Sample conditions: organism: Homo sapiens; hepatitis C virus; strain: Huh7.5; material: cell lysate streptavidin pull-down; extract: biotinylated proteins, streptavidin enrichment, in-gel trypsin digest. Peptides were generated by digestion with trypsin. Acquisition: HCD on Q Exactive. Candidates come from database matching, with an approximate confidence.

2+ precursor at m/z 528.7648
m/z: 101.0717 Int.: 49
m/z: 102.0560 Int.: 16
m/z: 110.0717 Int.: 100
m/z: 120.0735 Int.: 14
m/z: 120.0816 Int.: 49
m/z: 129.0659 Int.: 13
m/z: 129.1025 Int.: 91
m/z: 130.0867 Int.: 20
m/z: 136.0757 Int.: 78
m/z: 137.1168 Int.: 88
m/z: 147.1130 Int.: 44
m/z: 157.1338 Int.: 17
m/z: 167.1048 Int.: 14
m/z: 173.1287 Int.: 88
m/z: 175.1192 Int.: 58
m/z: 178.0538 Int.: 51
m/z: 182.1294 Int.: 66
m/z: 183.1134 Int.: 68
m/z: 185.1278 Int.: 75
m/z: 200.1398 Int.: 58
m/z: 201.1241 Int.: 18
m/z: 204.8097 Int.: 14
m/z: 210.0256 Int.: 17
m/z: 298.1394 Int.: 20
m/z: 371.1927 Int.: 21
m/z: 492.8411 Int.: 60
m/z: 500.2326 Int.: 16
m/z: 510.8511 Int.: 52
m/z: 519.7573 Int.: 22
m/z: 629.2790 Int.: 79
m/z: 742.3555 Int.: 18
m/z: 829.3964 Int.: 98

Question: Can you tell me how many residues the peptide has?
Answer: Length: 9 residues.

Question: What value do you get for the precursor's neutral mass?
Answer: Computed: 1055.515 Da. Method: (m/z − 1.00728) × 2.

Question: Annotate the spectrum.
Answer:
829.3964: y7
629.2790: y5
185.1278: y1
200.1398: a2
101.0717: a1
519.7573: p-18^2
371.1927: y3
298.1394: b3-17
500.2326: y4
102.0560: immonium E

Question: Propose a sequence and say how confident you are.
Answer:
1) QVSIEEGER[+10.0083] 99%

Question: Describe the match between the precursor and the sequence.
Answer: Calculation gives m/z 528.7634, hence an error of +2.6 ppm.

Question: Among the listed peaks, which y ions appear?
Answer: y1, y3, y4, y5 and y7.

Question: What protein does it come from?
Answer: Ras-related protein Rab-6A (RAB6A, P20340, Homo sapiens), residues 135 to 143 (not unique: other genes encoding it, 1).